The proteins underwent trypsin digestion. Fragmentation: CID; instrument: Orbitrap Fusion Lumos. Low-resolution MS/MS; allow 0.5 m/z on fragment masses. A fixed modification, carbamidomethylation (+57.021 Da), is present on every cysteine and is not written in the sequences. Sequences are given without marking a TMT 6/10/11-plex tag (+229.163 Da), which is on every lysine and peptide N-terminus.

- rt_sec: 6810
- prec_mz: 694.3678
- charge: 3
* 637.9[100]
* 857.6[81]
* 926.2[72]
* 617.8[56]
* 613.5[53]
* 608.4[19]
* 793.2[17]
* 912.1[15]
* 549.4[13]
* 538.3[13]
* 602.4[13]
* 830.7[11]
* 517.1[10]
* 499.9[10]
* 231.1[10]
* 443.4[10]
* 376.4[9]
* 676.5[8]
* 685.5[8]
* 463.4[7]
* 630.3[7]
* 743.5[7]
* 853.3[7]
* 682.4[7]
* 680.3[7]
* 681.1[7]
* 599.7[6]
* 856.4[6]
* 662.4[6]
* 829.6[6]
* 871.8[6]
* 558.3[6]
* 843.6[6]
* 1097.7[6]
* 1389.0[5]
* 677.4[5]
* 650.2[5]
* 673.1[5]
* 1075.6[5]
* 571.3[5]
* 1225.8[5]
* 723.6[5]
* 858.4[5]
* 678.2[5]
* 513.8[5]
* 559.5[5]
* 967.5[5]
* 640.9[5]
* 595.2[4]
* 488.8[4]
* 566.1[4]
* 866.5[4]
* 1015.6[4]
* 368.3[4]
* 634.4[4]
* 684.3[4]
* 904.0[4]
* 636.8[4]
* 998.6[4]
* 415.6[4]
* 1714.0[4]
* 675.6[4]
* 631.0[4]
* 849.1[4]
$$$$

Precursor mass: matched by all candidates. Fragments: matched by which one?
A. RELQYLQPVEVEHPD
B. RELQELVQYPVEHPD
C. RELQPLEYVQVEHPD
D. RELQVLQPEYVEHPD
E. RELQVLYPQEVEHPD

Option B, RELQELVQYPVEHPD. b and y ion matches: 8 for A, 16 for B, 10 for C, 9 for D and 10 for E.

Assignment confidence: very high
Ions assigned: y2 +PD 231.1; y3 +H 368.3; y7 856.4; b5²⁺ 443.4; b6 +L 998.6; b6²⁺ 499.9; b7 +V 1097.7; b7²⁺ 549.4; b8 +Q 1225.8; b8²⁺ 613.5; b9 +Y 1389.0; b10²⁺ +P 743.5; b11²⁺ +V 793.2; b12 +E 1714.0; b12²⁺ 857.6; b13²⁺ +H 926.2; b13³⁺ 617.8